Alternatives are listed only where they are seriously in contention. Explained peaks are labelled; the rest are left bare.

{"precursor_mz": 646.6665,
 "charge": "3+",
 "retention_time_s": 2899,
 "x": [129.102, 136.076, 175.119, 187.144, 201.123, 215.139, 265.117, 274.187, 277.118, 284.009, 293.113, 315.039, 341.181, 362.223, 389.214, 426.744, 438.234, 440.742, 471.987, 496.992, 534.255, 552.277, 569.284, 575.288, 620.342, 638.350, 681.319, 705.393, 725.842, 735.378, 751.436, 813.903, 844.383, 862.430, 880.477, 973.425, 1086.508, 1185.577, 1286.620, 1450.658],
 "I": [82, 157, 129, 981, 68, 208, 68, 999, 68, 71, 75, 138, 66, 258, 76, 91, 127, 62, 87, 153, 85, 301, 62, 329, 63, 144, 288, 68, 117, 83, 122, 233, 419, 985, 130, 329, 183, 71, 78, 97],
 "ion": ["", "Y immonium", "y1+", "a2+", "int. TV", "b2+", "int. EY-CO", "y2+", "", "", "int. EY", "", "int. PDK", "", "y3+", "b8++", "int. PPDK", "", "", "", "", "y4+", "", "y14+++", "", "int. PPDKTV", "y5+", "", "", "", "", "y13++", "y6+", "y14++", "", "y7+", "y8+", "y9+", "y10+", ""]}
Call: TIPPDKTVIEYEYDVR 0.99
Modifications: none | Precursor mass error: -0.3 ppm | Bonds covered: 12 of 15 | Organism: Homo sapiens | Neutral mass: 1936.978 Da | Stretches of unproven order: T1-I2, P4-K6

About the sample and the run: The specimen is from Homo sapiens. The proteins underwent trypsin digestion. The experiment used HCD for fragmentation.